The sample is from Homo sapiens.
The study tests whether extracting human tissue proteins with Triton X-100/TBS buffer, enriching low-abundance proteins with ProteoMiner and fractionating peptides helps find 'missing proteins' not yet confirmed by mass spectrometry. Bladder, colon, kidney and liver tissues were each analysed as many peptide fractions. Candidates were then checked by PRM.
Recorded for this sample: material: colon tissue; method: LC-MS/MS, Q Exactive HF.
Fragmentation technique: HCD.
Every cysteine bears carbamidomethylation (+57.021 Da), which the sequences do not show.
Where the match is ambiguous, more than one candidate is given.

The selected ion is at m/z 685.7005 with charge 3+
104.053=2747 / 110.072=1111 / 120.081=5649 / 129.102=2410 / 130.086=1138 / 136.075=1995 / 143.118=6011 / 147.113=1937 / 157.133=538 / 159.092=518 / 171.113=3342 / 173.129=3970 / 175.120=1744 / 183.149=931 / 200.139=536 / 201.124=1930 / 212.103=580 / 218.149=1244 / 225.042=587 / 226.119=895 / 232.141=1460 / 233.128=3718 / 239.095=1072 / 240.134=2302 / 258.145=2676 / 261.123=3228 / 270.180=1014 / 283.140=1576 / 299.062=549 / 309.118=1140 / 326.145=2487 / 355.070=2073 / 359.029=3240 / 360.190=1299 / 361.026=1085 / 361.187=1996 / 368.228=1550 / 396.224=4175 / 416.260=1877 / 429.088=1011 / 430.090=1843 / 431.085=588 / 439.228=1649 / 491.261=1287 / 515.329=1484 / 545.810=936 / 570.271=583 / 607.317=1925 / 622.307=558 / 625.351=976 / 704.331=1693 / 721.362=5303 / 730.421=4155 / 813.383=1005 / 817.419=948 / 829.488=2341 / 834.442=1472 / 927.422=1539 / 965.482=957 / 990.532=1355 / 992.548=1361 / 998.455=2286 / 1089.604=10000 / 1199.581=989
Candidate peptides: {"PQGIPNNLMPYVSQVAIGR picked at isotope +1": "90%"}
Formula: C91H148N26O26S
Calculated monoisotopic mass: 2053.0779 Da
Source protein: UDP-glucose 4-epimerase (GALE, Q14376)
Protein positions: 201-219
Species: Homo sapiens
Order not shown by the fragments: P1-Q2, P5-N6, S13-Q14, A16-I17
Labelled peaks: y1 (175.120), y2 (232.141), y4 (416.260), y5 (515.329), y7 (730.421), y8 (829.488), y9 (992.548), y10 (1089.604), b2 (226.119), b3 (283.140), b4 (396.224), b6 (607.317), b7 (721.362), b8 (834.442), b9 (965.482), b7-NH3 (704.331), b8-NH3 (817.419), a4 (368.228), internal PNN (326.145), internal PYV (360.190), internal IPNN (439.228), internal PNNLM (570.271), M immonium (104.053), Y immonium (136.075)